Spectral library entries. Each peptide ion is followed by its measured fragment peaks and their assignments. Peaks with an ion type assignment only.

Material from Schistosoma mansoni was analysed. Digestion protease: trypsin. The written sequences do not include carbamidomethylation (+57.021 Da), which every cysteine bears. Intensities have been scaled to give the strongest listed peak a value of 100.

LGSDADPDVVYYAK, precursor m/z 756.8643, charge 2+
129.102: 61 "y(1)-H2O" | 130.086: 28 "y(1)-NH3" | 136.076: 76 "Imm-Y" |
143.118: 19 "a(2)" | 147.113: 49 "y(1)" | 171.112: 55 "b(2)" |
201.123: 14 "y(2)-NH3" | 218.150: 42 "y(2)" | 242.077: 24 "GSD-H2O internal" |
258.144: 19 "b(3)" | 260.087: 21 "GSD internal" | 302.098: 12 "DAD internal" |
312.154: 69 "PDV internal" | 328.113: 14 "DPD internal" | 331.125: 15 "GSDA internal" |
355.161: 16 "b(4)-H2O" | 373.174: 13 "b(4)" | 381.214: 44 "y(3)" |
389.129: 12 "SDAD internal" | 411.223: 37 "PDVV internal" | 427.181: 16 "DPDV internal" |
544.277: 68 "y(4)" | 574.288: 27 "PDVVY internal" | 643.344: 28 "y(5)" |
737.350: 14 "PDVVYY internal" | 742.413: 19 "y(6)" | 954.489: 100 "y(8)" |
1069.518: 14 "y(9)"
Assignment confidence: confident

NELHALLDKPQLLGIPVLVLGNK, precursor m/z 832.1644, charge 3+
216.098: 21 "a(2)" | 244.092: 36 "b(2)" | 244.127: 15 "y(2)-NH3" |
261.156: 16 "y(2)" | 268.165: 23 "GIP internal" | 310.211: 32 "IPV internal" |
318.178: 26 "y(3)" | 322.186: 16 "LHA internal" | 339.202: 25 "PQL internal" |
357.176: 18 "b(3)" | 409.279: 21 "PVLV internal" | 431.260: 44 "y(4)" |
494.235: 35 "b(4)" | 530.328: 13 "y(5)" | 565.272: 47 "b(5)" |
579.388: 13 "PVLVLG internal" | 643.413: 17 "y(6)" | 678.364: 42 "b(6)" |
791.446: 25 "b(7)" | 839.534: 100 "y(8)" | 906.463: 34 "b(8)" |
1009.647: 38 "y(10)" | 1122.732: 20 "y(11)" | 1460.921: 24 "y(14)"
Assignment confidence: confident

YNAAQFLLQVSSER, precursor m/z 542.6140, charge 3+
112.087: 6 "Imm-R-NH3" | 120.081: 100 "Imm-F" | 136.076: 43 "Imm-Y" |
175.119: 52 "y(1)" | 278.114: 11 "b(2)" | 349.150: 9 "b(3)" |
391.197: 10 "y(3)" | 478.226: 39 "y(4)" | 577.295: 32 "y(5)" |
688.324: 8 "y(6)-NH3" | 705.352: 27 "y(6)" | 818.435: 24 "y(7)"
Assignment confidence: confident

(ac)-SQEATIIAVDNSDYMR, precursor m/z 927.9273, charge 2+
136.075: 44 "Imm-Y" | 175.119: 74 "y(1)" | 197.128: 28 "TI-H2O internal" |
215.139: 23 "TI internal" | 240.097: 100 "b(2)-H2O" | 241.081: 14 "b(2)-NH3" |
258.108: 69 "b(2)" | 387.150: 62 "b(3)" | 458.184: 15 "b(4)" |
469.223: 37 "y(3)" | 541.224: 76 "b(5)-H2O" | 559.233: 16 "b(5)" |
654.309: 27 "b(6)-H2O" | 699.343: 22 "y(12)^2" | 785.323: 49 "y(6)" |
999.416: 20 "y(8)" | 1070.451: 64 "y(9)" | 1183.539: 78 "y(10)" |
1296.620: 21 "y(11)" | 1397.669: 16 "y(12)"
Assignment confidence: confident